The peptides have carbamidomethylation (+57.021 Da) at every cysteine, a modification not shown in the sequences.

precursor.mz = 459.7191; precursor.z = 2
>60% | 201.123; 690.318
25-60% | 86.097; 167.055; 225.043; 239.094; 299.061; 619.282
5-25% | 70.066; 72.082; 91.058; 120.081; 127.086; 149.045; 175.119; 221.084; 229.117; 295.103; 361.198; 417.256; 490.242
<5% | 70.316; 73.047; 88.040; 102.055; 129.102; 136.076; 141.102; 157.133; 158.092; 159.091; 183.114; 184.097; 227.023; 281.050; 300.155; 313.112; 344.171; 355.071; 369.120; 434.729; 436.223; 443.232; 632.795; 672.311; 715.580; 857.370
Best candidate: DLAEEWR, 99%
Calculated mass: 917.4243 Da; Cleavages seen: 5 of 6; Organism: Pseudomonas aeruginosa; Residues whose order the peaks leave open: D1-L2
Ion assignments: 201.12 (a2+), 690.32 (y5+), 86.10 (imm. L/I), 619.28 (y4+), 229.12 (b2+), 361.20 (y2+), 175.12 (y1+), 490.24 (y3+), 300.16 (b3+), 159.09 (imm. W), 102.06 (imm. E), 88.04 (a1+), 344.17 (y2-NH3+), 672.31 (y5-H2O+), 158.09 (y1-NH3+)

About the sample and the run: This one is from Pseudomonas aeruginosa BWHPSA046. The protease used was trypsin. Note that the instrument was Q Exactive Plus. Multiply charged fragments may be listed at their singly charged m/z, since the data were charge-deconvoluted.